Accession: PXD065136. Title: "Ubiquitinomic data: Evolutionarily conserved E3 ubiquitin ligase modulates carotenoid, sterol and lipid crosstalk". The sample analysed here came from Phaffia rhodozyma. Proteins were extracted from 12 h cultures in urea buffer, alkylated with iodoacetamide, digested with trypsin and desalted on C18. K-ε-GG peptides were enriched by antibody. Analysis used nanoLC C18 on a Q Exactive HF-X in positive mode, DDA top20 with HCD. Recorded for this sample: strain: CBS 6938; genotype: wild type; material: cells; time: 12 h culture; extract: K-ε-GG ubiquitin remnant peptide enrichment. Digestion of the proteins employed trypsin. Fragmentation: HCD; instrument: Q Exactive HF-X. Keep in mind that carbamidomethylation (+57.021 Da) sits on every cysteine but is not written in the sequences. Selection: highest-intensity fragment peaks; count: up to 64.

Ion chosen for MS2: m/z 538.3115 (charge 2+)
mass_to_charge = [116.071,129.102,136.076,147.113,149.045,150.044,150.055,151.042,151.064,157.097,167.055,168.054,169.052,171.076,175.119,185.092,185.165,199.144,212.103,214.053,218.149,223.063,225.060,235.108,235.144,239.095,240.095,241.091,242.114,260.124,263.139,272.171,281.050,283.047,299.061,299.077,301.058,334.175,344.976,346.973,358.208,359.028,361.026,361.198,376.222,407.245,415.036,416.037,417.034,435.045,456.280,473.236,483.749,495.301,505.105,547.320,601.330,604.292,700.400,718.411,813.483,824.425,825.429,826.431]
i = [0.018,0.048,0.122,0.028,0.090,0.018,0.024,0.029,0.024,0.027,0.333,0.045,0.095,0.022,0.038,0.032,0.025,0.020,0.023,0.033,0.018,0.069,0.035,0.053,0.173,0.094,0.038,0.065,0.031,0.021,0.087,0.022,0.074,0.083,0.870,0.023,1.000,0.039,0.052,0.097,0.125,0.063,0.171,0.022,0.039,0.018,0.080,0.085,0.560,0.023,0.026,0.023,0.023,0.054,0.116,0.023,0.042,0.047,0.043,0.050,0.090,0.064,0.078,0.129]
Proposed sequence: YVLVKDPNK (0.90)
Modified residues: none | Precursor mass error: +1.0 ppm | Share of listed intensity explained: 15% | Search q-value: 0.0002 | From protein: Eukaryotic translation initiation factor 3 subunit D (A0A0F7SMQ5) | Residues: 535-543 | Neutral mass: 1074.608 Da | Residues the ladder does not order: Y1-V2, P7-N8
Annotated peaks: y1-H2O at 129.102, immonium Y at 136.076, y1 at 147.113, a2 at 235.144, b2 at 263.139, y3 at 358.208, b3 at 376.222, y7 2+ at 407.245, y4 at 473.236, y5 at 601.330, y6 at 700.400, b6 at 718.411, y7 at 813.483